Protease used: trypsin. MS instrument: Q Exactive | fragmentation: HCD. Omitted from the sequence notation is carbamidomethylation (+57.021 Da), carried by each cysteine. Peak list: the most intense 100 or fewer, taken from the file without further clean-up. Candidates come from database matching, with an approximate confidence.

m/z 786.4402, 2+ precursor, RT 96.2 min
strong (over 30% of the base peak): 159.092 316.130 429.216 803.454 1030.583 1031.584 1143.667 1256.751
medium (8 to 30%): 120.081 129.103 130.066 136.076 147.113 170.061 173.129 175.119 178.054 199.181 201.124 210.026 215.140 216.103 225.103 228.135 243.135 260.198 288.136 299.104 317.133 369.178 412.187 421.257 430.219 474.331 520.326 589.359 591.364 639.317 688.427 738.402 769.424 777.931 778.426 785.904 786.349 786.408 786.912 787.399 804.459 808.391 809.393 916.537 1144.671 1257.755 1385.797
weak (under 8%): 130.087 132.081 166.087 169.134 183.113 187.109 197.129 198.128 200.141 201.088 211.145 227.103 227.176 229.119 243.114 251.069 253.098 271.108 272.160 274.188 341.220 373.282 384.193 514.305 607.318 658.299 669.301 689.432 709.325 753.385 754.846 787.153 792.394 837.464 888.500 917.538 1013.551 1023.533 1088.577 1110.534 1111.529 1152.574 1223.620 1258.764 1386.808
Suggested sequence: WELLNLDVDTILK (99%)
Matched intensity: 62%; Backbone bonds with an ion: 12 of 12; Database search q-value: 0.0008; Residues the ladder does not order: none
Identified fragments: 129.10 y1-H2O; 130.09 y1-NH3; 147.11 y1; 159.09 Imm-W; 197.13 int. TI-H2O; 199.18 int. LL-CO; 200.14 int. LN-CO; 201.12 int. LD-CO; 215.14 int. TI; 227.18 int. LL; 228.14 int. LN; 229.12 int. LD; 243.14 int. EL; 260.20 y2; 288.14 a2; 316.13 b2; 317.13 b2 13C; 341.22 int. LLN; 373.28 y3; 429.22 b3; 430.22 b3 13C; 474.33 y4; 589.36 y5; 639.32 b5-NH3; 688.43 y6; 689.43 y6 13C; 769.42 b6; 777.93 precursor-NH3^2+; 778.43 precursor-NH3^2+ 13C; 803.45 y7; 804.46 y7 13C; 916.54 y8; 917.54 y8 13C; 1013.55 y9-NH3; 1030.58 y9; 1031.58 y9 13C; 1143.67 y10; 1144.67 y10 13C; 1256.75 y11; 1257.76 y11 13C; 1258.76 y11 13C2; 1385.80 y12; 1386.81 y12 13C